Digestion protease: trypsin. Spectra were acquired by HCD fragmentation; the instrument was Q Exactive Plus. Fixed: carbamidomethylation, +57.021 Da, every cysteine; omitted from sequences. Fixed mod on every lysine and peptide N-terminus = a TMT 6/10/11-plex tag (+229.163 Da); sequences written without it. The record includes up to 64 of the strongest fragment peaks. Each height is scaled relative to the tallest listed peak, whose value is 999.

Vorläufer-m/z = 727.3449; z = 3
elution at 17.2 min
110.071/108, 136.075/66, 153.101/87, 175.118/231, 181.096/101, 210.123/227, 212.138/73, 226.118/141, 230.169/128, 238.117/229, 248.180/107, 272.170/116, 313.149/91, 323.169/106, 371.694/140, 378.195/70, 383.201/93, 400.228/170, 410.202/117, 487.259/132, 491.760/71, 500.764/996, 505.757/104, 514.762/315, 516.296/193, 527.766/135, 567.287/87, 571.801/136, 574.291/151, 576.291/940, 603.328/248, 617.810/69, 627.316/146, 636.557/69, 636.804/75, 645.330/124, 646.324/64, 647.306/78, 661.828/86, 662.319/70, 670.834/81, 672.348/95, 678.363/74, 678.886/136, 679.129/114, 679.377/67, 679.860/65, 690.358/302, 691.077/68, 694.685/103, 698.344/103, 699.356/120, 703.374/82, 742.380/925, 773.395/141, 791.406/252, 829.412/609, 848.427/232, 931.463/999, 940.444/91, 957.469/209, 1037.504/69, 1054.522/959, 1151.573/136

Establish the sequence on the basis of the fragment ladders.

The precursor, m/z 727.3449 with charge state 3+, has neutral mass 2179.013 Da.

y series, reading in from the C-terminus, initial value water plus a proton (19.018):
y1 175.118: +156.100 = R
y3 400.228: +225.110 = a gap (could be P + Q, in either order)
y4 487.259: +87.031 = S
y5 574.291: +87.032 = S
y6 645.330: +71.039 = A
y7 742.380: +97.050 = P
y8 829.412: +87.032 = S
y9 957.469: +128.057 = Q
y10 1054.522: +97.053 = P
y11 1151.573: +97.051 = P
From: last y ion; to: whole peptide (MH+); difference: 1028.45 = a gap, left open

From the N-terminus, the b series, with one proton (1.007) as its origin:
b ion 516.296: +515.289 = a gap, left open
b ion 603.328: +87.032 = S
b ion 690.358: +87.030 = S
b ion 791.406: +101.048 = T
b ion 848.427: +57.021 = G

b 848.427 plus y 1151.573 differs from the neutral mass plus two protons by 181.03 = T(+79.97)

Partial sequence: {515.289}SSTGT[+79.9663]PPQSPASS{225.110}R.

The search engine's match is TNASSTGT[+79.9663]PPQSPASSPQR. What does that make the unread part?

- [+229.1629]-TNA: calculated 515.291, observed 515.289
- PQ: calculated 225.111, observed 225.110
Total: 2179.011 Da calculated, 2179.013 Da from the precursor.

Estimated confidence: 99%
Identified fragments:
ion	m/z
y1+	175.12
y3+	400.23
y4+	487.26
y5+	574.29
y6+	645.33
y6++	323.17
y7+	742.38
y7++	371.69
y8+	829.41
y9+	957.47
y10+	1054.52
y10++	527.77
y11+	1151.57
y11++	576.29
b3+	516.30
b4+	603.33
b5+	690.36
b6+	791.41
b7+	848.43
y3-NH3+	383.20
y6-H2O+	627.32
y9-NH3+	940.44
y10-NH3+	1037.50
y11-H2O++	567.29
y12-H3PO4++	617.81
y13-H3PO4++	646.32
b5-H2O+	672.35
b6-H2O+	773.40
b8-H3PO4+	931.46
precursor-H3PO4+++	694.69
internal PQ	226.12
internal PQS	313.15
internal PPQS	410.20
tag ion	230.17